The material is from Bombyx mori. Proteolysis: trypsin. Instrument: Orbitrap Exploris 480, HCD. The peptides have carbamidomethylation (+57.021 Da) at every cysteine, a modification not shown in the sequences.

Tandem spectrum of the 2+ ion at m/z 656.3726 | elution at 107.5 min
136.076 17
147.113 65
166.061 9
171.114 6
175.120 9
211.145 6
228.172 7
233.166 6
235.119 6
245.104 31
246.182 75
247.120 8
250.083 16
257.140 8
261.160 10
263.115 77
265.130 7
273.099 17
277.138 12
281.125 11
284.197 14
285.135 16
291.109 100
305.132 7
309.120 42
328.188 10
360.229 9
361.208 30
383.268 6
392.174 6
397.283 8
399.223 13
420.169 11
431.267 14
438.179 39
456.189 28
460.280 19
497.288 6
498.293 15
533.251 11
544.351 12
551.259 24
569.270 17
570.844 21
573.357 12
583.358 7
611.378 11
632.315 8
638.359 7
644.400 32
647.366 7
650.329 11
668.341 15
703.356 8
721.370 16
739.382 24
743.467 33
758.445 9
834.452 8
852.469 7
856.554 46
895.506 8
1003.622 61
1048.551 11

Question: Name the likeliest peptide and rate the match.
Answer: [Acetyl]-EHFLVALVDVK 0.85; other 0.15

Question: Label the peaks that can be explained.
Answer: 147.113 is y1 +K, 246.182 is y2 +V, 361.208 is y3 +D, 460.280 is y4 +V, 573.357 is y5 +L, 644.400 is y6 +A, 743.467 is y7 +V, 856.554 is y8 +L, 1003.622 is y9 +F, 570.844 is y10²⁺ +H, 309.120 is b2 +[Acetyl]-EH, 456.189 is b3 +F, 569.270 is b4 +L, 668.341 is b5 +V, 739.382 is b6 +A, 852.469 is b7 +L, 228.172 is y2-H2O, 291.109 is b2-H2O, 438.179 is b3-H2O, 551.259 is b4-H2O, 650.329 is b5-H2O, 721.370 is b6-H2O, 834.452 is b7-H2O, 1048.551 is b9-H2O, 281.125 is a2, 647.366 is parent-H2O²⁺, 171.114 is VA internal, 233.166 is FL-CO internal, 257.140 is HF-CO internal, 261.160 is FL internal, 284.197 is LVA internal, 285.135 is HF internal, 328.188 is LVD internal, 360.229 is FLV internal, 383.268 is VALV internal, 397.283 is LVAL internal, 399.223 is ALVD internal, 431.267 is FLVA internal, 497.288 is HFLV internal

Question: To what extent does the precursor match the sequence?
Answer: Calculated m/z: 656.3690; error: +5.5 ppm.

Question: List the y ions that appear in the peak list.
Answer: y1, y2, y3, y4, y5, y6, y7, y8, y9 and y10.

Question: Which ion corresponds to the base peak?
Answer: Assignment for m/z 291.109: b2-H2O, i.e. the first 2 residues (EH), charge 1+ after loss of water.

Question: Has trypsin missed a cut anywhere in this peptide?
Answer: There are none.